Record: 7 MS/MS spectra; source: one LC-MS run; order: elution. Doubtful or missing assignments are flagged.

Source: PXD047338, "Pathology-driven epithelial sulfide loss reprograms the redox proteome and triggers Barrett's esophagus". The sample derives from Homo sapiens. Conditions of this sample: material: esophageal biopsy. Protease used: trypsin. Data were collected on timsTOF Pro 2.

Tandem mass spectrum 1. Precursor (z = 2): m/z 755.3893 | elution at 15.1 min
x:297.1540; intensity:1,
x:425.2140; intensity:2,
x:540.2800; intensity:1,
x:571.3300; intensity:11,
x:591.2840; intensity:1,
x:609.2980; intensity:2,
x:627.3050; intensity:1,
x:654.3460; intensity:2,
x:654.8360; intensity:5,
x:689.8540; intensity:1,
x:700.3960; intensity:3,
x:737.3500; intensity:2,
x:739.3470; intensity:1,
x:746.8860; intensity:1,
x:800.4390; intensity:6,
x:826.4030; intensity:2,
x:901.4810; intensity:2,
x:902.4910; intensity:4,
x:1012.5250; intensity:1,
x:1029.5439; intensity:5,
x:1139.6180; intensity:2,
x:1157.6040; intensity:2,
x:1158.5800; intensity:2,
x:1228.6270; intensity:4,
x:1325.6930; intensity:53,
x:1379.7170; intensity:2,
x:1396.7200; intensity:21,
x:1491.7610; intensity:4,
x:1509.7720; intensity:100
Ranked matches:
  [+42.0106]-AAPAQQTTQPGGGKR - 0.99
Precursor mass error: -3.6 ppm | Intensity explained: 91% | Backbone bonds with an ion: 8 of 14 | Protein: THUMP domain-containing protein 1 (THUMPD1, Q9NXG2) | Neutral mass: 1508.764 Da | Order taken from the database: T8-Q9, P10-R15
Assigned peaks:
x:297.1540; intensity:1; label:int. PAQ,
x:425.2140; intensity:2; label:int. PAQQ,
x:540.2800; intensity:1; label:?,
x:571.3300; intensity:11; label:y6+,
x:591.2840; intensity:1; label:b6-H2O+,
x:609.2980; intensity:2; label:b6+,
x:627.3050; intensity:1; label:int. PAQQTT,
x:654.3460; intensity:2; label:y13-H2O++,
x:654.8360; intensity:5; label:y13-NH3++,
x:689.8540; intensity:1; label:y14-H2O++,
x:700.3960; intensity:3; label:?,
x:737.3500; intensity:2; label:?,
x:739.3470; intensity:1; label:?,
x:746.8860; intensity:1; label:precursor-NH3++,
x:800.4390; intensity:6; label:y8+,
x:826.4030; intensity:2; label:?,
x:901.4810; intensity:2; label:y9+,
x:902.4910; intensity:4; label:?,
x:1012.5250; intensity:1; label:y10-NH3+,
x:1029.5439; intensity:5; label:y10+,
x:1139.6180; intensity:2; label:?,
x:1157.6040; intensity:2; label:y11+,
x:1158.5800; intensity:2; label:?,
x:1228.6270; intensity:4; label:y12+,
x:1325.6930; intensity:53; label:y13+,
x:1379.7170; intensity:2; label:y14-NH3+,
x:1396.7200; intensity:21; label:y14+,
x:1491.7610; intensity:4; label:?,
x:1509.7720; intensity:100; label:precursor+

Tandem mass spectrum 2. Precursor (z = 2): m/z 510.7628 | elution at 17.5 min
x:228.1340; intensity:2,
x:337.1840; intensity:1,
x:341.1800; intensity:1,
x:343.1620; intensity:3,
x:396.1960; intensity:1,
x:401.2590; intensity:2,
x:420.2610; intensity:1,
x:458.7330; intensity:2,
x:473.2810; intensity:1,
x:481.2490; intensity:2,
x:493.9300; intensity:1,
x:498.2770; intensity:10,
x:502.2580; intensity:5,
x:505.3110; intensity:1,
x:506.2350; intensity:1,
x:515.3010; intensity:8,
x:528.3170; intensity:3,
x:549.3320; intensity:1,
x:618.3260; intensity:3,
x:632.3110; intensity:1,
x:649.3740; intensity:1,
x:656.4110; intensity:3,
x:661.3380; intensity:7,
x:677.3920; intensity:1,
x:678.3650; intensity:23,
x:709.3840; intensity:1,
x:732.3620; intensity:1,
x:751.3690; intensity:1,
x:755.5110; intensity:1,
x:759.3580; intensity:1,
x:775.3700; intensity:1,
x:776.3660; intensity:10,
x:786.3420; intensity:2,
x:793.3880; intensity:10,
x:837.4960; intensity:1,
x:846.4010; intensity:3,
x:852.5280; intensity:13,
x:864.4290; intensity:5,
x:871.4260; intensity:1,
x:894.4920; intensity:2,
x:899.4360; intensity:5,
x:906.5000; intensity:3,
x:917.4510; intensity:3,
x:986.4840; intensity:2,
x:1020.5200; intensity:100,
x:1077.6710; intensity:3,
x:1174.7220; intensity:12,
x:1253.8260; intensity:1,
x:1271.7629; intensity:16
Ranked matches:
  NLDYPSRR - 0.98
Precursor mass error: -3.7 ppm | Intensity explained: 64% | Backbone bonds with an ion: 4 of 7 | Protein: Periplakin (PPL, O60437) | Neutral mass: 1019.511 Da | Order taken from the database: N1-L2, P5-R7
Assigned peaks:
x:228.1340; intensity:2; label:b2+,
x:337.1840; intensity:1; label:?,
x:341.1800; intensity:1; label:?,
x:343.1620; intensity:3; label:b3+,
x:396.1960; intensity:1; label:?,
x:401.2590; intensity:2; label:?,
x:420.2610; intensity:1; label:?,
x:458.7330; intensity:2; label:?,
x:473.2810; intensity:1; label:?,
x:481.2490; intensity:2; label:?,
x:493.9300; intensity:1; label:?,
x:498.2770; intensity:10; label:y4-NH3+,
x:502.2580; intensity:5; label:precursor-NH3++,
x:505.3110; intensity:1; label:?,
x:506.2350; intensity:1; label:?,
x:515.3010; intensity:8; label:y4+,
x:528.3170; intensity:3; label:?,
x:549.3320; intensity:1; label:?,
x:618.3260; intensity:3; label:?,
x:632.3110; intensity:1; label:?,
x:649.3740; intensity:1; label:?,
x:656.4110; intensity:3; label:?,
x:661.3380; intensity:7; label:y5-NH3+,
x:677.3920; intensity:1; label:?,
x:678.3650; intensity:23; label:y5+,
x:709.3840; intensity:1; label:?,
x:732.3620; intensity:1; label:?,
x:751.3690; intensity:1; label:?,
x:755.5110; intensity:1; label:?,
x:759.3580; intensity:1; label:?,
x:775.3700; intensity:1; label:y6-H2O+,
x:776.3660; intensity:10; label:y6-NH3+,
x:786.3420; intensity:2; label:?,
x:793.3880; intensity:10; label:y6+,
x:837.4960; intensity:1; label:?,
x:846.4010; intensity:3; label:b7+,
x:852.5280; intensity:13; label:?,
x:864.4290; intensity:5; label:?,
x:871.4260; intensity:1; label:?,
x:894.4920; intensity:2; label:?,
x:899.4360; intensity:5; label:?,
x:906.5000; intensity:3; label:?,
x:917.4510; intensity:3; label:?,
x:986.4840; intensity:2; label:?,
x:1020.5200; intensity:100; label:precursor+,
x:1077.6710; intensity:3; label:?,
x:1174.7220; intensity:12; label:?,
x:1253.8260; intensity:1; label:?,
x:1271.7629; intensity:16; label:?

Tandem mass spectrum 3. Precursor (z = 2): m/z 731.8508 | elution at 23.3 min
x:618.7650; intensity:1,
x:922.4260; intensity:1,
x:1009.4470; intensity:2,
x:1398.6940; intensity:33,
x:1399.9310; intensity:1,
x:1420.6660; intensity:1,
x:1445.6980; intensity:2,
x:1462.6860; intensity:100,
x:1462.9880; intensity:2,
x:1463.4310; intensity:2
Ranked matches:
  [-17.0265]-QVTQM[+15.9949]RTEESVR - 0.60
Neutral mass: 1461.687 Da
Assigned peaks:
x:618.7650; intensity:1; label:?,
x:922.4260; intensity:1; label:?,
x:1009.4470; intensity:2; label:?,
x:1398.6940; intensity:33; label:?,
x:1399.9310; intensity:1; label:?,
x:1420.6660; intensity:1; label:?,
x:1445.6980; intensity:2; label:?,
x:1462.6860; intensity:100; label:precursor+,
x:1462.9880; intensity:2; label:?,
x:1463.4310; intensity:2; label:?

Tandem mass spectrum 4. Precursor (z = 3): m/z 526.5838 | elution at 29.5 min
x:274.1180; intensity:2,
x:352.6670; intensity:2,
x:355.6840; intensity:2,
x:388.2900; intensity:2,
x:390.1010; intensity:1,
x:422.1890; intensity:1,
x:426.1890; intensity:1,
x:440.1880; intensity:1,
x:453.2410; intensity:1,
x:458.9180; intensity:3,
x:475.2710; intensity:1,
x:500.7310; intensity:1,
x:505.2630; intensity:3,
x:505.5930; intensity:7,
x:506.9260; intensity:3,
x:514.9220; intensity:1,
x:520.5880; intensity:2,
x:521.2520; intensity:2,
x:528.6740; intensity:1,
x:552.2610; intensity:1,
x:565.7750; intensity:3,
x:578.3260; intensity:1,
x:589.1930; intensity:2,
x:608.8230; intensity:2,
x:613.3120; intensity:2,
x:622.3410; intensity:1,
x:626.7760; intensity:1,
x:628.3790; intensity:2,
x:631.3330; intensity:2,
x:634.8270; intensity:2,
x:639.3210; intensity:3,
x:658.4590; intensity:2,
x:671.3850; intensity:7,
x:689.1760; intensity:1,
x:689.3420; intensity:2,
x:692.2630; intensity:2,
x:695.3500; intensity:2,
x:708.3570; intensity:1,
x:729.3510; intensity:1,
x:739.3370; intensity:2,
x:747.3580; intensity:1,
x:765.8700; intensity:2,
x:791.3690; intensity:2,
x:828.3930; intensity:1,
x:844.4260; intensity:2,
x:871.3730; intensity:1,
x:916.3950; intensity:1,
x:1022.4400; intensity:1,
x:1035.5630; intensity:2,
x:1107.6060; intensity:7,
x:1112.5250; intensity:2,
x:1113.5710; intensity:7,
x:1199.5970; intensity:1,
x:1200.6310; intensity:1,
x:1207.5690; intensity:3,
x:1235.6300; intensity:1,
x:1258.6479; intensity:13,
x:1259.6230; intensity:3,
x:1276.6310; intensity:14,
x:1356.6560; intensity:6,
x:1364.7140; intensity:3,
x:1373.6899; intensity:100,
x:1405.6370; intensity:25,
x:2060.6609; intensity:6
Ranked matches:
  GM[+15.9949]PYGGRGDPVNVSR - 0.90
Precursor mass error: -7.6 ppm | Intensity explained: 54% | Backbone bonds with an ion: 5 of 14 | Protein: Protein-glutamine gamma-glutamyltransferase K (TGM1, P22735) | Neutral mass: 1576.730 Da | Order taken from the database: G1-M2, G5-D9, P10-V11, N12-R15
Assigned peaks:
x:274.1180; intensity:2; label:a3+,
x:352.6670; intensity:2; label:?,
x:355.6840; intensity:2; label:?,
x:388.2900; intensity:2; label:?,
x:390.1010; intensity:1; label:?,
x:422.1890; intensity:1; label:?,
x:426.1890; intensity:1; label:?,
x:440.1880; intensity:1; label:?,
x:453.2410; intensity:1; label:?,
x:458.9180; intensity:3; label:?,
x:475.2710; intensity:1; label:y4+,
x:500.7310; intensity:1; label:?,
x:505.2630; intensity:3; label:?,
x:505.5930; intensity:7; label:?,
x:506.9260; intensity:3; label:?,
x:514.9220; intensity:1; label:?,
x:520.5880; intensity:2; label:precursor-H2O+++,
x:521.2520; intensity:2; label:?,
x:528.6740; intensity:1; label:?,
x:552.2610; intensity:1; label:b11++,
x:565.7750; intensity:3; label:?,
x:578.3260; intensity:1; label:?,
x:589.1930; intensity:2; label:?,
x:608.8230; intensity:2; label:?,
x:613.3120; intensity:2; label:?,
x:622.3410; intensity:1; label:?,
x:626.7760; intensity:1; label:?,
x:628.3790; intensity:2; label:?,
x:631.3330; intensity:2; label:?,
x:634.8270; intensity:2; label:?,
x:639.3210; intensity:3; label:?,
x:658.4590; intensity:2; label:?,
x:671.3850; intensity:7; label:y6+,
x:689.1760; intensity:1; label:?,
x:689.3420; intensity:2; label:?,
x:692.2630; intensity:2; label:?,
x:695.3500; intensity:2; label:?,
x:708.3570; intensity:1; label:?,
x:729.3510; intensity:1; label:?,
x:739.3370; intensity:2; label:?,
x:747.3580; intensity:1; label:?,
x:765.8700; intensity:2; label:?,
x:791.3690; intensity:2; label:?,
x:828.3930; intensity:1; label:?,
x:844.4260; intensity:2; label:?,
x:871.3730; intensity:1; label:?,
x:916.3950; intensity:1; label:?,
x:1022.4400; intensity:1; label:?,
x:1035.5630; intensity:2; label:?,
x:1107.6060; intensity:7; label:?,
x:1112.5250; intensity:2; label:?,
x:1113.5710; intensity:7; label:y11+,
x:1199.5970; intensity:1; label:?,
x:1200.6310; intensity:1; label:?,
x:1207.5690; intensity:3; label:?,
x:1235.6300; intensity:1; label:?,
x:1258.6479; intensity:13; label:y12-H2O+,
x:1259.6230; intensity:3; label:y12-NH3+,
x:1276.6310; intensity:14; label:y12+,
x:1356.6560; intensity:6; label:y13-NH3+,
x:1364.7140; intensity:3; label:?,
x:1373.6899; intensity:100; label:y13+,
x:1405.6370; intensity:25; label:?,
x:2060.6609; intensity:6; label:?

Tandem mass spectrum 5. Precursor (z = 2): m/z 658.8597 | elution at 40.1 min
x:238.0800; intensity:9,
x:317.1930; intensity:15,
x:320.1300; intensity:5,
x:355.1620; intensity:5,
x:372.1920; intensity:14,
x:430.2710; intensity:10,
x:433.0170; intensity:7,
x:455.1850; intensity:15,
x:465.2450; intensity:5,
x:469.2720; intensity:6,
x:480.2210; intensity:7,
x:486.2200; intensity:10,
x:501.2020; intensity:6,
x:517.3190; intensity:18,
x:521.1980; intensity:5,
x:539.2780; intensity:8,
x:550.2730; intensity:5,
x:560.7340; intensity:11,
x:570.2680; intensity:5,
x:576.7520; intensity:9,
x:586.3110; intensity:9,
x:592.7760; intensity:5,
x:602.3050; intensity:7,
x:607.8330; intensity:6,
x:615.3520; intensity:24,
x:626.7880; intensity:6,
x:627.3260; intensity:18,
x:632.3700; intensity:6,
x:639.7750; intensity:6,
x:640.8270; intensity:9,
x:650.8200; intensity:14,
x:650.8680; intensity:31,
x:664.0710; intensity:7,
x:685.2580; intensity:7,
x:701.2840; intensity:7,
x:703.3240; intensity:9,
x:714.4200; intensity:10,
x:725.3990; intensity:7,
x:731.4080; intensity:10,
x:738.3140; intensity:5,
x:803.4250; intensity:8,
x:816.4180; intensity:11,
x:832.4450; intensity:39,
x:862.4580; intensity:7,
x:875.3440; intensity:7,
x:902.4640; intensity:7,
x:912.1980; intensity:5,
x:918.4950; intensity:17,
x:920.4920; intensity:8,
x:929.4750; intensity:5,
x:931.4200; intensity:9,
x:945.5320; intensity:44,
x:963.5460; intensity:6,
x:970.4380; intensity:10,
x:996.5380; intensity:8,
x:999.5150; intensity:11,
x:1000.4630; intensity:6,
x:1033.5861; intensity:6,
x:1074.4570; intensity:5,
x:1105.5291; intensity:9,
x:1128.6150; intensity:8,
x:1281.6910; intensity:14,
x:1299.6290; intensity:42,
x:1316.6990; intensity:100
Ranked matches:
  NEKLTVDSAIAR - 0.90
Precursor mass error: -3.6 ppm | Intensity explained: 19% | Backbone bonds with an ion: 5 of 11 | Protein: Desmoplakin (DSP, P15924) | Neutral mass: 1315.705 Da | Order taken from the database: N1-K3, V6-D7, A9-R12
Assigned peaks:
x:238.0800; intensity:9; label:?,
x:317.1930; intensity:15; label:?,
x:320.1300; intensity:5; label:?,
x:355.1620; intensity:5; label:b3-NH3+,
x:372.1920; intensity:14; label:b3+,
x:430.2710; intensity:10; label:y4+,
x:433.0170; intensity:7; label:?,
x:455.1850; intensity:15; label:?,
x:465.2450; intensity:5; label:?,
x:469.2720; intensity:6; label:?,
x:480.2210; intensity:7; label:?,
x:486.2200; intensity:10; label:?,
x:501.2020; intensity:6; label:?,
x:517.3190; intensity:18; label:y5+,
x:521.1980; intensity:5; label:?,
x:539.2780; intensity:8; label:?,
x:550.2730; intensity:5; label:?,
x:560.7340; intensity:11; label:?,
x:570.2680; intensity:5; label:?,
x:576.7520; intensity:9; label:?,
x:586.3110; intensity:9; label:b5+,
x:592.7760; intensity:5; label:?,
x:602.3050; intensity:7; label:?,
x:607.8330; intensity:6; label:?,
x:615.3520; intensity:24; label:?,
x:626.7880; intensity:6; label:?,
x:627.3260; intensity:18; label:?,
x:632.3700; intensity:6; label:?,
x:639.7750; intensity:6; label:?,
x:640.8270; intensity:9; label:?,
x:650.8200; intensity:14; label:?,
x:650.8680; intensity:31; label:?,
x:664.0710; intensity:7; label:?,
x:685.2580; intensity:7; label:?,
x:701.2840; intensity:7; label:?,
x:703.3240; intensity:9; label:?,
x:714.4200; intensity:10; label:?,
x:725.3990; intensity:7; label:?,
x:731.4080; intensity:10; label:y7+,
x:738.3140; intensity:5; label:?,
x:803.4250; intensity:8; label:?,
x:816.4180; intensity:11; label:?,
x:832.4450; intensity:39; label:y8+,
x:862.4580; intensity:7; label:?,
x:875.3440; intensity:7; label:?,
x:902.4640; intensity:7; label:?,
x:912.1980; intensity:5; label:?,
x:918.4950; intensity:17; label:?,
x:920.4920; intensity:8; label:?,
x:929.4750; intensity:5; label:?,
x:931.4200; intensity:9; label:?,
x:945.5320; intensity:44; label:y9+,
x:963.5460; intensity:6; label:?,
x:970.4380; intensity:10; label:?,
x:996.5380; intensity:8; label:?,
x:999.5150; intensity:11; label:?,
x:1000.4630; intensity:6; label:?,
x:1033.5861; intensity:6; label:?,
x:1074.4570; intensity:5; label:?,
x:1105.5291; intensity:9; label:?,
x:1128.6150; intensity:8; label:?,
x:1281.6910; intensity:14; label:?,
x:1299.6290; intensity:42; label:?,
x:1316.6990; intensity:100; label:?

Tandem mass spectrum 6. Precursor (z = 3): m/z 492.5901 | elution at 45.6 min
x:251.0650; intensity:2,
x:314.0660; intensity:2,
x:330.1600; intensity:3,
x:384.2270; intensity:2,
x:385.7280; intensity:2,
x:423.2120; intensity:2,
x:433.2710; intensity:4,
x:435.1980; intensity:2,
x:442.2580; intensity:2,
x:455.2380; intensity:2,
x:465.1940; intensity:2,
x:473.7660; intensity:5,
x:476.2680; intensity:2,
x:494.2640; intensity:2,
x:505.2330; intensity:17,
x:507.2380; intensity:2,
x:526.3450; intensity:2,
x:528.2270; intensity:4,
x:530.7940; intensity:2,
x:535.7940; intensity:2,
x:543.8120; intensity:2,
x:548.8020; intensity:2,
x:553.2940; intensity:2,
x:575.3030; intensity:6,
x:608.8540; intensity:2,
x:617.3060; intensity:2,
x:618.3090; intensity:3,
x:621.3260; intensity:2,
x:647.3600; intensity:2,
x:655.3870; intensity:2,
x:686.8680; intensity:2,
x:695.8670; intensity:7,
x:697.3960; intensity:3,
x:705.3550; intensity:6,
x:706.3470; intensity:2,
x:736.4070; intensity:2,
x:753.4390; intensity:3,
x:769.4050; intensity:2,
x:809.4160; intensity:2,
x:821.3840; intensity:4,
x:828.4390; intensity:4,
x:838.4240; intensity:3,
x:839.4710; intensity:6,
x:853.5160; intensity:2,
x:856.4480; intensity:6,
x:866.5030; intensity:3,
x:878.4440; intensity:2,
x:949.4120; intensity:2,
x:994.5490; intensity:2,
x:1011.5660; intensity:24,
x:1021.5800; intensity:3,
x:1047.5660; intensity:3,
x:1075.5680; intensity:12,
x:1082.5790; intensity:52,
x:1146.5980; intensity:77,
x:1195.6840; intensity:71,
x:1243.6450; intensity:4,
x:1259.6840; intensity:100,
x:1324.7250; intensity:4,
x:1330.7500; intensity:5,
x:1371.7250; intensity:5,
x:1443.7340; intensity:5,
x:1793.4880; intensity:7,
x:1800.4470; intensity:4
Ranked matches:
  SEIAELNRM[+15.9949]IQR - 0.70
Neutral mass: 1474.748 Da
Assigned peaks:
x:251.0650; intensity:2; label:?,
x:314.0660; intensity:2; label:?,
x:330.1600; intensity:3; label:b3+,
x:384.2270; intensity:2; label:?,
x:385.7280; intensity:2; label:?,
x:423.2120; intensity:2; label:?,
x:433.2710; intensity:4; label:?,
x:435.1980; intensity:2; label:?,
x:442.2580; intensity:2; label:?,
x:455.2380; intensity:2; label:?,
x:465.1940; intensity:2; label:?,
x:473.7660; intensity:5; label:y7++,
x:476.2680; intensity:2; label:?,
x:494.2640; intensity:2; label:?,
x:505.2330; intensity:17; label:?,
x:507.2380; intensity:2; label:?,
x:526.3450; intensity:2; label:?,
x:528.2270; intensity:4; label:?,
x:530.7940; intensity:2; label:?,
x:535.7940; intensity:2; label:?,
x:543.8120; intensity:2; label:?,
x:548.8020; intensity:2; label:?,
x:553.2940; intensity:2; label:?,
x:575.3030; intensity:6; label:?,
x:608.8540; intensity:2; label:?,
x:617.3060; intensity:2; label:?,
x:618.3090; intensity:3; label:?,
x:621.3260; intensity:2; label:?,
x:647.3600; intensity:2; label:?,
x:655.3870; intensity:2; label:?,
x:686.8680; intensity:2; label:?,
x:695.8670; intensity:7; label:?,
x:697.3960; intensity:3; label:?,
x:705.3550; intensity:6; label:?,
x:706.3470; intensity:2; label:?,
x:736.4070; intensity:2; label:?,
x:753.4390; intensity:3; label:?,
x:769.4050; intensity:2; label:?,
x:809.4160; intensity:2; label:?,
x:821.3840; intensity:4; label:?,
x:828.4390; intensity:4; label:?,
x:838.4240; intensity:3; label:?,
x:839.4710; intensity:6; label:?,
x:853.5160; intensity:2; label:?,
x:856.4480; intensity:6; label:?,
x:866.5030; intensity:3; label:?,
x:878.4440; intensity:2; label:?,
x:949.4120; intensity:2; label:?,
x:994.5490; intensity:2; label:?,
x:1011.5660; intensity:24; label:y8-CH4SO+,
x:1021.5800; intensity:3; label:?,
x:1047.5660; intensity:3; label:?,
x:1075.5680; intensity:12; label:y8+,
x:1082.5790; intensity:52; label:?,
x:1146.5980; intensity:77; label:y9+,
x:1195.6840; intensity:71; label:y10-CH4SO+,
x:1243.6450; intensity:4; label:?,
x:1259.6840; intensity:100; label:y10+,
x:1324.7250; intensity:4; label:y11-CH4SO+,
x:1330.7500; intensity:5; label:?,
x:1371.7250; intensity:5; label:y11-NH3+,
x:1443.7340; intensity:5; label:?,
x:1793.4880; intensity:7; label:?,
x:1800.4470; intensity:4; label:?
Probably mixed in: KIPSVEDSLGEGSR, charge 3, m/z 491.92; its peaks: y5+ 505.23, y7+ 705.36, b7+ 769.41, y9+ 949.41

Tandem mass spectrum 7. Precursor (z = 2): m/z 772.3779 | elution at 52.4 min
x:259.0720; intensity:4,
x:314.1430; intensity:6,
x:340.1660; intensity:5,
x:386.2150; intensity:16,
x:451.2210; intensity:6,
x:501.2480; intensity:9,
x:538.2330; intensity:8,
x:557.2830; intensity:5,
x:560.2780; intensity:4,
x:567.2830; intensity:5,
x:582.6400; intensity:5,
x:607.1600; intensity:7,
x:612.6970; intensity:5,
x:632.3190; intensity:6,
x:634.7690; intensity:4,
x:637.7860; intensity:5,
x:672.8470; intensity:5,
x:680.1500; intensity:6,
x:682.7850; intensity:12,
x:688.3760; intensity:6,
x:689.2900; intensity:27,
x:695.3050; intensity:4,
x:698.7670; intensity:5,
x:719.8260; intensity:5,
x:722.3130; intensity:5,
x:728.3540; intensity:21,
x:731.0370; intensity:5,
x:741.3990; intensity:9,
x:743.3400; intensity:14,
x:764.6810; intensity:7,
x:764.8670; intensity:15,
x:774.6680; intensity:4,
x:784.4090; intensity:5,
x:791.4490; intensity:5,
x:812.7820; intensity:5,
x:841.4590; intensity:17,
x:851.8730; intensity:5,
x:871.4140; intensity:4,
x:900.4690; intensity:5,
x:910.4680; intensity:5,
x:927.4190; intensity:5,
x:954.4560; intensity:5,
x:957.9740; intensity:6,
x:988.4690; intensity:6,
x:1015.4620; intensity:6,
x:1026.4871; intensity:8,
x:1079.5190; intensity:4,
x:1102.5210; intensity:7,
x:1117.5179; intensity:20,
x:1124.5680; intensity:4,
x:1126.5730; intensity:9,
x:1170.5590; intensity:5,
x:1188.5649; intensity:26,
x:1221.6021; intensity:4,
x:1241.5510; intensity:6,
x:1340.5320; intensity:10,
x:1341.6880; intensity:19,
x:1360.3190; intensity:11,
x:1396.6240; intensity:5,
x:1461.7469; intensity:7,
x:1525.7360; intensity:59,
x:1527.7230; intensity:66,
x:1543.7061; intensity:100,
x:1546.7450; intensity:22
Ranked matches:
  QNLAEM[+15.9949]GLAVDPNR - 0.90
Precursor mass error: -3.1 ppm | Intensity explained: 16% | Backbone bonds with an ion: 6 of 13 | Protein: Nucleolar protein 16 (NOP16, Q9Y3C1) | Neutral mass: 1542.741 Da | Order taken from the database: Q1-L3, G7-V10, P12-R14
Assigned peaks:
x:259.0720; intensity:4; label:?,
x:314.1430; intensity:6; label:?,
x:340.1660; intensity:5; label:?,
x:386.2150; intensity:16; label:y3+,
x:451.2210; intensity:6; label:?,
x:501.2480; intensity:9; label:y4+,
x:538.2330; intensity:8; label:?,
x:557.2830; intensity:5; label:?,
x:560.2780; intensity:4; label:?,
x:567.2830; intensity:5; label:?,
x:582.6400; intensity:5; label:?,
x:607.1600; intensity:7; label:?,
x:612.6970; intensity:5; label:?,
x:632.3190; intensity:6; label:?,
x:634.7690; intensity:4; label:?,
x:637.7860; intensity:5; label:?,
x:672.8470; intensity:5; label:?,
x:680.1500; intensity:6; label:?,
x:682.7850; intensity:12; label:?,
x:688.3760; intensity:6; label:?,
x:689.2900; intensity:27; label:?,
x:695.3050; intensity:4; label:?,
x:698.7670; intensity:5; label:?,
x:719.8260; intensity:5; label:?,
x:722.3130; intensity:5; label:?,
x:728.3540; intensity:21; label:?,
x:731.0370; intensity:5; label:?,
x:741.3990; intensity:9; label:?,
x:743.3400; intensity:14; label:?,
x:764.6810; intensity:7; label:?,
x:764.8670; intensity:15; label:?,
x:774.6680; intensity:4; label:?,
x:784.4090; intensity:5; label:?,
x:791.4490; intensity:5; label:?,
x:812.7820; intensity:5; label:?,
x:841.4590; intensity:17; label:y8+,
x:851.8730; intensity:5; label:?,
x:871.4140; intensity:4; label:?,
x:900.4690; intensity:5; label:?,
x:910.4680; intensity:5; label:?,
x:927.4190; intensity:5; label:b9-NH3+,
x:954.4560; intensity:5; label:?,
x:957.9740; intensity:6; label:?,
x:988.4690; intensity:6; label:y9+,
x:1015.4620; intensity:6; label:?,
x:1026.4871; intensity:8; label:b10-NH3+,
x:1079.5190; intensity:4; label:?,
x:1102.5210; intensity:7; label:?,
x:1117.5179; intensity:20; label:y10+,
x:1124.5680; intensity:4; label:y11-CH4SO+,
x:1126.5730; intensity:9; label:?,
x:1170.5590; intensity:5; label:y11-H2O+,
x:1188.5649; intensity:26; label:y11+,
x:1221.6021; intensity:4; label:?,
x:1241.5510; intensity:6; label:?,
x:1340.5320; intensity:10; label:?,
x:1341.6880; intensity:19; label:?,
x:1360.3190; intensity:11; label:?,
x:1396.6240; intensity:5; label:?,
x:1461.7469; intensity:7; label:?,
x:1525.7360; intensity:59; label:?,
x:1527.7230; intensity:66; label:?,
x:1543.7061; intensity:100; label:?,
x:1546.7450; intensity:22; label:?